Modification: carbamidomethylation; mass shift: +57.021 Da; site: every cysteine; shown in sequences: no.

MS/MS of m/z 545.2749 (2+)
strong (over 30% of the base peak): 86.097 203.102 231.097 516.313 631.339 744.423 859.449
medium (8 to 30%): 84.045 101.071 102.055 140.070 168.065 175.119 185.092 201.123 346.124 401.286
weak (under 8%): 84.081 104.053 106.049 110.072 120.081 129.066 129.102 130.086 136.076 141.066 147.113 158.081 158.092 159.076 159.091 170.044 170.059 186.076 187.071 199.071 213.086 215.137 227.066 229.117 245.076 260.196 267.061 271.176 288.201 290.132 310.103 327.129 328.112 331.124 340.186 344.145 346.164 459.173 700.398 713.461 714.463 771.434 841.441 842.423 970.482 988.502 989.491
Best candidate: TEDLDDIIR
Conf.: secure
Modifications: none
Monoisotopic mass: 1088.5350 Da
Precursor mass error: +0.3 ppm
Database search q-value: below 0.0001
From protein: Sciellin (Scel, Q9EQG3)
Location: 207-215
Protein's organism: Mus musculus
Order not fixed by the main ion series: T1-E2
Ions assigned:
- imm E-H2O, 84.045
- imm L/I, 86.097
- imm E, 102.055
- y1-NH3, 158.092
- y1, 175.119
- int(DL-CO), 201.123
- a2, 203.102
- b2-H2O, 213.086
- int(ED-H2O), 227.066
- int(DL), 229.117
- b2, 231.097
- int(ED), 245.076
- y2-NH3, 271.176
- y2, 288.201
- b3-H2O, 328.112
- int(DLD), 344.145
- b3, 346.124
- y3, 401.286
- int(DLDD), 459.173
- y4, 516.313
- y5, 631.339
- y6, 744.423
- y7-H2O, 841.441
- y7-NH3, 842.423
- y7, 859.449
- y8-H2O, 970.482

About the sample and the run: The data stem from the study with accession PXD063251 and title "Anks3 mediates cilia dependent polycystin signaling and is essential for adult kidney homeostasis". Sample source (organism): Mus musculus. Recorded for this sample: strain: Pkd1 flox/flox; Pax8rtTA; TetOCre; material: primary kidney cell culture; extract: anti-Anks3 immunoprecipitate, 75 kDa gel band. Digestion enzyme: trypsin. MS used: Q Exactive Plus.